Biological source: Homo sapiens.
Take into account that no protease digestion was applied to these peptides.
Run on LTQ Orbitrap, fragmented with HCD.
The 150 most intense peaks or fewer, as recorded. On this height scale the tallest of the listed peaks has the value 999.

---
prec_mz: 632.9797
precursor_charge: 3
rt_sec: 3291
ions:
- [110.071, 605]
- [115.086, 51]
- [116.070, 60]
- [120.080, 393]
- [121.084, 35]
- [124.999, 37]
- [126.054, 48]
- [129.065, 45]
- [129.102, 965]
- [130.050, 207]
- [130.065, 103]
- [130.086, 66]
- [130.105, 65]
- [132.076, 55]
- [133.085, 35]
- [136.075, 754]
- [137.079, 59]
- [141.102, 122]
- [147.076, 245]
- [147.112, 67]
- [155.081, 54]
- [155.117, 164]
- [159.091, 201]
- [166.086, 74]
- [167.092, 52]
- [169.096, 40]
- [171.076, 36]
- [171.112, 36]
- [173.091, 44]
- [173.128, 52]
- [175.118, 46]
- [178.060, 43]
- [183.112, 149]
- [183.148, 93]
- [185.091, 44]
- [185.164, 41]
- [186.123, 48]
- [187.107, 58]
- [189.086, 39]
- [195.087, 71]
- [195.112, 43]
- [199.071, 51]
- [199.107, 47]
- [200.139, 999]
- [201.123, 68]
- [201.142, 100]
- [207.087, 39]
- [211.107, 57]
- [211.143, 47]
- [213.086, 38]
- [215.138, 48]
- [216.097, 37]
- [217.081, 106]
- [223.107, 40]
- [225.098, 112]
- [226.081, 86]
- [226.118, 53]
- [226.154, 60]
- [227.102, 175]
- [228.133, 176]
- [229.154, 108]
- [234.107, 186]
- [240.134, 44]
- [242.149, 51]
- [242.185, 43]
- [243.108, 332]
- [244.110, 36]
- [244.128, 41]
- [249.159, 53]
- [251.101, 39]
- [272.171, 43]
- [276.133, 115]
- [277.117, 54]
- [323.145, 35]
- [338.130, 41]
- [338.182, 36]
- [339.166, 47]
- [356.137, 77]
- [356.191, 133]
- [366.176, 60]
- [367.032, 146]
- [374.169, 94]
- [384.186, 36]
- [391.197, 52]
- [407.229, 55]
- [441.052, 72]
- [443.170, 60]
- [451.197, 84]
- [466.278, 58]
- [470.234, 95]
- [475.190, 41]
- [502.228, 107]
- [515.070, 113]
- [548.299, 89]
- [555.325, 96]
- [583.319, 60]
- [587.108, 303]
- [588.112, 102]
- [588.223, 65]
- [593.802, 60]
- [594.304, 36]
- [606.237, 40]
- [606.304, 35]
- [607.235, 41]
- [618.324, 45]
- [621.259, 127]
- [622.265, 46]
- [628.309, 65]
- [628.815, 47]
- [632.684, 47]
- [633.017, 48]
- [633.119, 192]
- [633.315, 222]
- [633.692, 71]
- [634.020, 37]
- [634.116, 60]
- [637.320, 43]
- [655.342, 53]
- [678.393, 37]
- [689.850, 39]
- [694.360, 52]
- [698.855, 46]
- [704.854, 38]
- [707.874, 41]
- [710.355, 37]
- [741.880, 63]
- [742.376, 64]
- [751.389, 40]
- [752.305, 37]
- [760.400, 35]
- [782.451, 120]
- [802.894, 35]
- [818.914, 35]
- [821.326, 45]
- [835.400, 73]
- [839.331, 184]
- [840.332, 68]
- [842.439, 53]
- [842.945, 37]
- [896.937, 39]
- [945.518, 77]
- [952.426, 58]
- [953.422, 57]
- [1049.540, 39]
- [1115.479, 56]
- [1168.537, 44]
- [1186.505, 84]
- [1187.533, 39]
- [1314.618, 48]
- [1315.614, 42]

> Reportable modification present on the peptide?
No modification to report.

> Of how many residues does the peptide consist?
Residue count: 16.

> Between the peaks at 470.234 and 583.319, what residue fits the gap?
A gap of 113.085 fits leucine or isoleucine (L/I), residue mass 113.084.

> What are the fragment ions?
200.139 -> a2, 136.075 -> Imm-Y, 110.071 -> Imm-H, 147.076 -> y1, 130.050 -> y1-NH3, 234.107 -> y2, 839.331 -> y7, 228.133 -> b2, 356.191 -> internal INQ, 621.259 -> y5, 782.451 -> b7, 217.081 -> y2-NH3, 201.142 -> a2 isotope, 555.325 -> a5, 470.234 -> b4, 1186.505 -> y10, 945.518 -> b8, 356.137 -> internal SMH, 835.400 -> y14++, 840.332 -> y7 isotope, 742.376 -> b13-NH3++, 741.880 -> b13-H2O++, 443.170 -> internal SMHS, 583.319 -> b5, 137.079 -> Imm-Y isotope, 211.107 -> b2-NH3, 1115.479 -> y9, 1314.618 -> y11, 622.265 -> y5 isotope, 698.855 -> b12-NH3++, 821.326 -> y7-H2O, 129.065 -> y1-H2O, 1315.614 -> y11 isotope, 475.190 -> internal HSYS, 216.097 -> y2-H2O, 752.305 -> y6

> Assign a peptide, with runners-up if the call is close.
NINQIKAYISMHSYSQ
Estimated probability: 0.98
Alternative assignments: none found

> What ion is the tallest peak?
For m/z 200.139, the assignment is a2: the first 2 residues (NI), charge 1+, minus CO.